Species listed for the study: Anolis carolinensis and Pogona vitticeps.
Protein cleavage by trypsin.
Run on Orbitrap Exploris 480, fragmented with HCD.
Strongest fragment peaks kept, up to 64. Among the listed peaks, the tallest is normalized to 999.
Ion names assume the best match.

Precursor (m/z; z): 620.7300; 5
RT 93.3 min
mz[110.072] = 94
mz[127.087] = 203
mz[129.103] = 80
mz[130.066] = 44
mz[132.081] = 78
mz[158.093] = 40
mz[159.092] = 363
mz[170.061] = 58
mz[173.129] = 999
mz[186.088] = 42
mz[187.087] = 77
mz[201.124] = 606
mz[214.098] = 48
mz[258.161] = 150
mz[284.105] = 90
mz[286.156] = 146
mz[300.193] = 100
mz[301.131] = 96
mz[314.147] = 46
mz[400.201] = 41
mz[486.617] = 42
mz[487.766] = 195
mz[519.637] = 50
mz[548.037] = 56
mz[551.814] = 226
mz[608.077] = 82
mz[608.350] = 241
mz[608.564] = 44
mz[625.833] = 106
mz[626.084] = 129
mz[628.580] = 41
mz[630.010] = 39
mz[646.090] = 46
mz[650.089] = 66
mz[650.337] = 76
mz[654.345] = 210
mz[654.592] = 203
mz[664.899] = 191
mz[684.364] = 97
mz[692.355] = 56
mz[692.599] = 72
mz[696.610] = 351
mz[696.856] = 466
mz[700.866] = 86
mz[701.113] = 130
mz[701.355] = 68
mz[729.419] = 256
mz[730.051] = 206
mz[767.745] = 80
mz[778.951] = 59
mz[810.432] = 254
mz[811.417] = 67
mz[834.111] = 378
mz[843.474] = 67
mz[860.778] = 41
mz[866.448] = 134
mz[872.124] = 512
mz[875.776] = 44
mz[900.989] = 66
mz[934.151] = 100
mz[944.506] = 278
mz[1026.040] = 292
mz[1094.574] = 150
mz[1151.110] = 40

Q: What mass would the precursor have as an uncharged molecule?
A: 3098.614 Da, from (m/z − 1.00728) × 5.

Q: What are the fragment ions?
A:
y9++: 487.766
y10++ +K: 551.814
y11++ +I: 608.350
y12++ +L: 664.899
y13++ +E: 729.419
y13+++: 486.617
y14++ +V: 778.951
y14+++: 519.637
y15++ +E: 843.474
y16++ +D: 900.989
y17++ +S: 944.506
y17+++: 630.010
y18++ +Y: 1026.040
y18+++: 684.364
y19++ +H: 1094.574
y19+++: 730.051
y20++ +L: 1151.110
y20+++: 767.745
y22+++ +GA: 810.432
y23+++ +A: 834.111
y24+++ +N: 872.124
y25+++ +W: 934.151
b2 +SL: 201.124
b3 +V: 300.193
b12++: 650.337
y1-NH3: 158.093
a2: 173.129
int(NA): 186.088
int(VW-CO): 258.161
int(VW): 286.156
int(WN): 301.131
int(NAGA): 314.147
int(VWN): 400.201
H immonium: 110.072
W immonium: 159.092

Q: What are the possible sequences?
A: SLVWNAGALHYSDEVELIKGLTRMPSGR
Match probability: 99%
Alternative assignments: none found

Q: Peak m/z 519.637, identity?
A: m/z 519.637, ion y14+++, the last 14 residues (VELIKGLTRMPSGR), charge 3+.